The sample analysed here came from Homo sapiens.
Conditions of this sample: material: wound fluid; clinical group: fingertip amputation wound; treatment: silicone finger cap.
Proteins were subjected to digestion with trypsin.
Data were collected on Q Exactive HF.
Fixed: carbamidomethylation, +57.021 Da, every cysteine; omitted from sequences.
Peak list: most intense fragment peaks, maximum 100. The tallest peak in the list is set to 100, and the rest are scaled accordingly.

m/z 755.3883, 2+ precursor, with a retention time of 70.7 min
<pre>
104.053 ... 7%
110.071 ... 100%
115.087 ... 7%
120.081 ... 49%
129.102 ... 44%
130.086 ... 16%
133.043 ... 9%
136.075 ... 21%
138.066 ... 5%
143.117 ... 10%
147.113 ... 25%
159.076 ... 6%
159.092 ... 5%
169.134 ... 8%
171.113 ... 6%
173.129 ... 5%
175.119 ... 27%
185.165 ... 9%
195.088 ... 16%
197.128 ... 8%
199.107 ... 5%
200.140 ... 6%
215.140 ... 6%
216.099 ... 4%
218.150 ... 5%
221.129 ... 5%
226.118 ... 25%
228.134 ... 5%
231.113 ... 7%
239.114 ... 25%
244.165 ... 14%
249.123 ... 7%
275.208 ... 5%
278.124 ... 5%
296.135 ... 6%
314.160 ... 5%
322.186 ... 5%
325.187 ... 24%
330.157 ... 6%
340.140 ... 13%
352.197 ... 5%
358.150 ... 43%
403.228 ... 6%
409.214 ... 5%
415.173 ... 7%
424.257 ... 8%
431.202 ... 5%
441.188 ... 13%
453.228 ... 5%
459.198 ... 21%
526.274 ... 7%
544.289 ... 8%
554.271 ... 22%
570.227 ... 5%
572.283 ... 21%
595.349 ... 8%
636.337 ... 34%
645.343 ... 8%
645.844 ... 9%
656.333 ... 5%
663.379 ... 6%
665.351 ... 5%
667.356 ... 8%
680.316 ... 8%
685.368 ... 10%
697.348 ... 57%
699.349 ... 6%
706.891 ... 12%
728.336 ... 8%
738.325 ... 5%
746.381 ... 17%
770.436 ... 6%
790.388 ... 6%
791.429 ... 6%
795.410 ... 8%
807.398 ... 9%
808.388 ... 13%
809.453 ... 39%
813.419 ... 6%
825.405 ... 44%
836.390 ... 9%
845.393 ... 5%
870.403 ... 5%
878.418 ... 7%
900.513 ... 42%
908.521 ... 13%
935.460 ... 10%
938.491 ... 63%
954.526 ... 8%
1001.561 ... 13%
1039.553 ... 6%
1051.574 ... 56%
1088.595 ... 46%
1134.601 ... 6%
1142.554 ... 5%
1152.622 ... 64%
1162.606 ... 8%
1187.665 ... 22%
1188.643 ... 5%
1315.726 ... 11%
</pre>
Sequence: YGHTLIQPFMFR (confidence 0.99)
Matched intensity: 58%
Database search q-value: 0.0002
Source protein: Myeloperoxidase (MPO, P05164)
Position in protein: 500-511
Taxon: Homo sapiens
Stretches of unproven order: Y1-G2, P8-F9
Marked peaks: 104.05 imm M, 110.07 imm H, 120.08 imm F, 136.08 imm Y, 175.12 y1+, 195.09 internal GH, 197.13 internal TL-H2O, 215.14 internal TL, 226.12 internal QP, 239.11 internal HT, 278.12 internal GHT-H2O, 296.14 internal GHT, 322.19 y2+, 330.16 a3+, 340.14 b3-H2O+, 352.20 internal HTL, 358.15 b3+, 431.20 a4+, 441.19 b4-H2O+, 453.23 y3+, 459.20 b4+, 544.29 a5+, 554.27 b5-H2O+, 572.28 b5+, 636.34 y10-H2O++, 645.34 y10++, 645.84 y10++ M+1, 667.36 b6-H2O+, 680.32 y5-NH3+, 685.37 b6+, 697.35 y5+, 746.38 precursor-H2O++, 795.41 b7-H2O+, 808.39 y6-NH3+, 813.42 b7+, 825.41 y6+, 938.49 y7+, 1051.57 y8+, 1134.60 y9-H2O+, 1152.62 y9+